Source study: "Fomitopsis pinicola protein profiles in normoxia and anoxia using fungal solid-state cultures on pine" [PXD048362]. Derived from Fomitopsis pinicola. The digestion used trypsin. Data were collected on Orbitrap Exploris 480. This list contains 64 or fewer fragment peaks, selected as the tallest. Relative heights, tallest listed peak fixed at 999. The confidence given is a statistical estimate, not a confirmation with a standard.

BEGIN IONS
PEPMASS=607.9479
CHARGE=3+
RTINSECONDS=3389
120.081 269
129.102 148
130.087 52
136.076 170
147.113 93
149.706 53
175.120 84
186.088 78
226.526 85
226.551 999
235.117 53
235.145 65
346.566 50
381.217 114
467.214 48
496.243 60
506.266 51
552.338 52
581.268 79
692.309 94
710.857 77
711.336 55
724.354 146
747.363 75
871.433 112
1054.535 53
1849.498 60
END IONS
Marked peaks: 120.081: immonium F; 129.102: y1-H2O; 130.087: y1-NH3; 136.076: immonium Y; 147.113: y1; 381.217: y3; 467.214: b8-H2O++; 496.243: y4; 692.309: b5; 724.354: y6; 871.433: y7
Likeliest peptide: YRDEQTGTFDLDSFK
Assignment confidence: fairly high
Other possibilities: none
Modifications: none
Molecular formula: C80H116N20O29
Monoisotopic mass: 1820.8217 Da
Bond coverage: 6 of 14
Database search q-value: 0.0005
Source protein: RNA helicase (FOMPIDRAFT_1045103, S8EL22)
Location: 539-553
Residues whose order the peaks leave open: Y1-Q5, T6-T8, D10-L11, S13-F14